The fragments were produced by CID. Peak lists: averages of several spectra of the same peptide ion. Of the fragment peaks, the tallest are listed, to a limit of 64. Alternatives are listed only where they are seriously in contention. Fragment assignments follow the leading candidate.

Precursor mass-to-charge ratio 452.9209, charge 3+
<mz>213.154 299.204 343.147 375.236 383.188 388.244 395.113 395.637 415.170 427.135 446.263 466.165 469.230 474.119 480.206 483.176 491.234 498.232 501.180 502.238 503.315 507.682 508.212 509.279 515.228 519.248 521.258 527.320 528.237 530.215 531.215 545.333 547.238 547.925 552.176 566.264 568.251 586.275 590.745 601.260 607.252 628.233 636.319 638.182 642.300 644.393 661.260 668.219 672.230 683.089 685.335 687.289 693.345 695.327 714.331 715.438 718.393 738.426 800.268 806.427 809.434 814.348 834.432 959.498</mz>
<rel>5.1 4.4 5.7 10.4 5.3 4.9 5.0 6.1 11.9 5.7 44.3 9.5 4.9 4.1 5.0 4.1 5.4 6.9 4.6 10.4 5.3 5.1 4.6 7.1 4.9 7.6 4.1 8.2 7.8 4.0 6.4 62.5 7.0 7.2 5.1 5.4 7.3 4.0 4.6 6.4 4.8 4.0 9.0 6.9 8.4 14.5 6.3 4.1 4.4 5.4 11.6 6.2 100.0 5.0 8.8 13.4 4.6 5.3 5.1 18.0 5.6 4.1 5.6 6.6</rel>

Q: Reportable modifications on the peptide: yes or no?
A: Negative.

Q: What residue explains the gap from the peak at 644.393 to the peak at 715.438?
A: The gap equals 71.045 and corresponds to alanine (A), which has a residue mass of 71.037.

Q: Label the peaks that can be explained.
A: b2 (213.154), y3 (375.236), internal-DEAV (415.170), y4 (446.263), y5-H2O (527.320), y5 (545.333), b6 (642.300), y6 (644.393), b7-H2O (695.327), y7 (715.438), y9 (959.498)

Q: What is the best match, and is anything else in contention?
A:
1) VIGQDEAVVAISR: 0.99